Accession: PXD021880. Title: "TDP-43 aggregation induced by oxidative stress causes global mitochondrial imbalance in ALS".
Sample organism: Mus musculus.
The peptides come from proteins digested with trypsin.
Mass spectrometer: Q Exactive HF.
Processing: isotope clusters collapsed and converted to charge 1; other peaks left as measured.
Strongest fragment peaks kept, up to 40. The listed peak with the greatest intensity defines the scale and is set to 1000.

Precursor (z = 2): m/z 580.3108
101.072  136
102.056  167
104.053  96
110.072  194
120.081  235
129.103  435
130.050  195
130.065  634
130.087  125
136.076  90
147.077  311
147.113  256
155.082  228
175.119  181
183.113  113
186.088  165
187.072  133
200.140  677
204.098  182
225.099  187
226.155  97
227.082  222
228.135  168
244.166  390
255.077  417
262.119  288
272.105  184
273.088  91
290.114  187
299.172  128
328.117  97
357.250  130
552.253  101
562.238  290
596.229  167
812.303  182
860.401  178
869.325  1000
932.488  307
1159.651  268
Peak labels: 147.11 y1 +K | 357.25 y3 +PL | 932.49 y8 | 228.14 b2 +NL | 129.10 y1-18 | 130.09 y1-17 | 200.14 a2
Top candidate: NLSDAC[+71.0371]KPLK
Conf.: 30%
Alternative assignments: n/a
Observed mass: 1158.607 Da